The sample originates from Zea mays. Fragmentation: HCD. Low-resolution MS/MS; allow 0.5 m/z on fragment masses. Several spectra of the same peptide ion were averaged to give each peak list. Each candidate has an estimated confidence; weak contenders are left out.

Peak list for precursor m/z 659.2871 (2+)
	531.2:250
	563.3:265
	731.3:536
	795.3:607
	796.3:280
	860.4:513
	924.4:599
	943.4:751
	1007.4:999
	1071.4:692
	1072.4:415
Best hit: VM(ox)M(ox)ESLM(ox)C(cam)LR - probable, 90%
Modified residues: oxidation on M2, oxidation on M3, oxidation on M7 and carbamidomethylation on C8; Formula: C51H92N14O18S4; Bond coverage: 3 of 9
Peak identities:
m/z 1071.4: y8
m/z 795.3: y6
m/z 924.4: y7
m/z 1072.4: y8 iso1
m/z 796.3: y6 iso1